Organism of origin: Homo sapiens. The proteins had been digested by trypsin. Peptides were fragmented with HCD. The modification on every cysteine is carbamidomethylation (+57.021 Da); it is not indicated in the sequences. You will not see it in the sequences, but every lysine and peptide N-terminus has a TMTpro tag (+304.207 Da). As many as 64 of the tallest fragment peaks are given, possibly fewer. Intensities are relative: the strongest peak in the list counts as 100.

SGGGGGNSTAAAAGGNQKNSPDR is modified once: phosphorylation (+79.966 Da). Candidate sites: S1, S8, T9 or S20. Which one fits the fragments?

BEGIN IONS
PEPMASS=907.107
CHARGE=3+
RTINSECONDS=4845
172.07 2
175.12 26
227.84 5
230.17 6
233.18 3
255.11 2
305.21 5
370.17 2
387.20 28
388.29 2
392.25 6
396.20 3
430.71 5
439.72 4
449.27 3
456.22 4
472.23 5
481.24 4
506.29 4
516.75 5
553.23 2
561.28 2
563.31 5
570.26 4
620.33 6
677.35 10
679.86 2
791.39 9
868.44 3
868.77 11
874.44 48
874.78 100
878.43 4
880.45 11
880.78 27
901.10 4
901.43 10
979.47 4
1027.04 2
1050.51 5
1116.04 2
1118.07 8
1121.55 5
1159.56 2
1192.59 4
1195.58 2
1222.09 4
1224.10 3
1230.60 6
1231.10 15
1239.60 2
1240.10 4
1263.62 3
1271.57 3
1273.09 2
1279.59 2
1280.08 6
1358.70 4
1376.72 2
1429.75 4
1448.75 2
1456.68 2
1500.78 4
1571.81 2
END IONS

For b9 at 979.47, b11 at 1121.55 and b12 at 1192.59, S20 gives a match and placement on T9 gives none. A modification at S20 accounts for b9 at 979.47, b11 at 1121.55 and b12 at 1192.59, whereas one at S8 does not. With the modification on S20 there is a fit to b5 at 620.33, b6 at 677.35 and b7 at 791.39; with it on S1 there is not. Site assignment: S20 (SGGGGGNSTAAAAGGNQKNS(ph)PDR).

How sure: 99%
Interpreted peaks: 172.07 internal GN, 175.12 y1, 305.21 cleaved tag, 370.17 y3-NH3, 387.20 y3, 392.25 b1, 449.27 b2, 456.22 y4-H3PO4, 506.29 b3, 563.31 b4, 570.26 y5-H3PO4, 620.33 b5, 677.35 b6, 679.86 y10-H3PO4(2+), 791.39 b7, 874.44 precursor-H3PO4(3+), 874.78 precursor-H3PO4(3+) M+1, 878.43 b8, 901.10 precursor-H2O(3+), 901.43 precursor-NH3(3+), 979.47 b9, 1050.51 b10, 1118.07 b20-H3PO4(2+), 1121.55 b11, 1192.59 b12, 1224.10 b22-H3PO4(2+), 1263.62 b13, 1273.09 b22(2+), 1358.70 y10-H3PO4, 1429.75 y11-H3PO4, 1456.68 y10, 1500.78 y12-H3PO4, 1571.81 y13-H3PO4